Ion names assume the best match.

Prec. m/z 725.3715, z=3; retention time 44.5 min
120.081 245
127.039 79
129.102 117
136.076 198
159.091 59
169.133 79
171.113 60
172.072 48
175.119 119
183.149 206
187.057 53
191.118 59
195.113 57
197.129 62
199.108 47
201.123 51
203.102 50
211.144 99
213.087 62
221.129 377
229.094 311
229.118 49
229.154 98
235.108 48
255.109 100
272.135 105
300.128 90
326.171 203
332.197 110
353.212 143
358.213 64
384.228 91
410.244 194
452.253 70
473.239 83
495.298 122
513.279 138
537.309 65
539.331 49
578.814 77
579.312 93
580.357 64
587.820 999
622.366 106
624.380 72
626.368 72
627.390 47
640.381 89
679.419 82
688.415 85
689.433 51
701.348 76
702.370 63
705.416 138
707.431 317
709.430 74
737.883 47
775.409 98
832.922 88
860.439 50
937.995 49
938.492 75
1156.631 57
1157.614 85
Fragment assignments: 175.119 (y1), 705.416 (y6), 353.212 (y6++), 587.820 (y11++), 775.409 (y14++), 832.922 (y15++), 937.995 (y17++), 229.094 (b3), 300.128 (b4), 860.439 (y8-NH3), 1156.631 (y11-H2O), 1157.614 (y11-NH3), 578.814 (y11-H2O++), 579.312 (y11-NH3++), 272.135 (a4), 326.171 (int PLD), 473.239 (int PLDF), 701.348 (int PLDFID), 120.081 (immonium F), 938.492 (y17++ M+1)
Candidates, best first: {"GGNAPLDFIDPTVGDGFRGIR": "probable"}
Modifications: none
Calculated monoisotopic mass: 2173.0916 Da
Error: +0.5 ppm
Explained intensity: 44%
Bonds covered: 7 of 20
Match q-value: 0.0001
Protein: DUF1929-domain-containing protein (AA0117_g11091, A0A177E5Z1)
Measured neutral mass: 2173.093 Da
Peptide ends: one end was not made by the enzyme
Order not shown by the fragments: G1-N3, P5-L6, F8-D10, P11-D15, G16-I20

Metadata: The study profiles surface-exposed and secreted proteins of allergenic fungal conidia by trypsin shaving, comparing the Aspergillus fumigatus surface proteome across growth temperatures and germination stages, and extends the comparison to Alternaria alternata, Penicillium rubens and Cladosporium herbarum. Live conidia washed in ammonium bicarbonate, shaved with trypsin for 5 min, filtered and dried; secreted proteins purified by C4 SPE and digested. Nano-RSLC C18 reversed-phase, Q Exactive Plus/HF, positive mode, Top10 DDA with HCD. Sample details: organism: Alternaria alternata; material: resting conidia. The peptides result from digestion with trypsin.